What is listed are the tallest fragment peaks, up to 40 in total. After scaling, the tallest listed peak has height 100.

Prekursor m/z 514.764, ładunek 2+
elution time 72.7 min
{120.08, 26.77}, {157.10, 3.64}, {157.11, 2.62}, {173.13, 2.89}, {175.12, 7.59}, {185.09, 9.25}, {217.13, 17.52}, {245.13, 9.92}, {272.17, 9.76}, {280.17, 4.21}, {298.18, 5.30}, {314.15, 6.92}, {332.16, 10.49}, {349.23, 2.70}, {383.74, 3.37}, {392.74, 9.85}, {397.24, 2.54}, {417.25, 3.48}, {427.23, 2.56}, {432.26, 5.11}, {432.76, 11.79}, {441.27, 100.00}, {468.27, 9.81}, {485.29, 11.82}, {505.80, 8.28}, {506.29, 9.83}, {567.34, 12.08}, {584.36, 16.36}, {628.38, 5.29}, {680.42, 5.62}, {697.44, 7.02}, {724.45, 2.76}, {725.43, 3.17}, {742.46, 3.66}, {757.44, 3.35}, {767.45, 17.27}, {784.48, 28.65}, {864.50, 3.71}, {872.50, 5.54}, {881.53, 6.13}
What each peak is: y1 (175.12), b2 (245.13), b3 (332.16), y1-H2O (157.11), b3-H2O (314.15), b4-H2O (427.23), a2 (217.13), imm. F (120.08)
Candidate: FPSIM(+15.99)VYR
Confidence in the match: fairly confident
PTMs: oxidation on M5 | Elemental formula: C48H73N11O12S | Monoisotopic mass: 1027.5161 Da | Matched intensity: 20% | Backbone bonds with an ion: 3 of 7 | From protein: Protein sel-1 homolog 3 (SEL1L3, Q68CR1) | Order not shown by the fragments: F1-P2, I4-Y7

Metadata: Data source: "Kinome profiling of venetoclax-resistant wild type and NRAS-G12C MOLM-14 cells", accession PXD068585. Material from Homo sapiens was analysed. Conditions of this sample: strain: MOLM-14; material: cells; genotype: NRAS G12C; extract: multiplexed kinase inhibitor bead enrichment. Proteolysis was carried out with trypsin. Instrument: Q Exactive HF (fragmentation by HCD).